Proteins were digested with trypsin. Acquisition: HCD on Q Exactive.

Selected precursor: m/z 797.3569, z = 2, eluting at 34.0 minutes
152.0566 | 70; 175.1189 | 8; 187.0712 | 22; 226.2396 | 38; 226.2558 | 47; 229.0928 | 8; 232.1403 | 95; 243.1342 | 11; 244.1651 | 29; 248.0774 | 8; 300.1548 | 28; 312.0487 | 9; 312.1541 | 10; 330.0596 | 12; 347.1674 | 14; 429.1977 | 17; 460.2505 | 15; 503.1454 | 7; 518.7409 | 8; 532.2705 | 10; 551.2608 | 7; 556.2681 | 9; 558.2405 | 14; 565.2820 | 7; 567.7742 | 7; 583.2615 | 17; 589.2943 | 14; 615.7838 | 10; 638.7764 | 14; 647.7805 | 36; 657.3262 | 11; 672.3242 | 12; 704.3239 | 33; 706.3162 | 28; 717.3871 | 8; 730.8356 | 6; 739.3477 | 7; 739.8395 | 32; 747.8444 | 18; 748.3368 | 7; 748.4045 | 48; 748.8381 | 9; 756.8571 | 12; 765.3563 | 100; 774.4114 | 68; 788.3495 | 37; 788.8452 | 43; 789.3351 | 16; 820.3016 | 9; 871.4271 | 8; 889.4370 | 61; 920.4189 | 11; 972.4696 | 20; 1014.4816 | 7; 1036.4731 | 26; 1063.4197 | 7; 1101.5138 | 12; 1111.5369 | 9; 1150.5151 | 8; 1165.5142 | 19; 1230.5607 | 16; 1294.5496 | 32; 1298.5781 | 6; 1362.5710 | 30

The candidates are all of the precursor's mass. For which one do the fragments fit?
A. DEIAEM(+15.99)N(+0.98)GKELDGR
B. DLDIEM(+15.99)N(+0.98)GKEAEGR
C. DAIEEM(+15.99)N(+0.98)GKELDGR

Option C, DAIEEM(+15.99)N(+0.98)GKELDGR. Number of matched b and y ions: 17 for A, 4 for B and 22 for C.

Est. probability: 0.99
Peak identities:
ion	m/z
y1	175.1189
b2	187.0712
y2	232.1403
int. IE	243.1342
b3	300.1548
y3	347.1674
b4	429.1977
y4	460.2505
y9 2+	518.7409
y10-CH4SO 2+	551.2608
b5	558.2405
y10 2+	583.2615
y5	589.2943
y11-CH4SO 2+	615.7838
y11-H2O 2+	638.7764
y11 2+	647.7805
y12-CH4SO 2+	672.3242
y12 2+	704.3239
y6	717.3871
y13-H2O 2+	730.8356
y13 2+	739.8395
prec-CH4SO 2+	765.3563
y7	774.4114
prec-H2O 2+	788.3495
prec-NH3 2+	788.8452
b7	820.3016
y8-H2O	871.4271
y8	889.4370
y9-CH4SO	972.4696
y9	1036.4731
y10-CH4SO	1101.5138
y10	1165.5142
y11-CH4SO	1230.5607
y11	1294.5496
b12-CH4SO	1298.5781
b12	1362.5710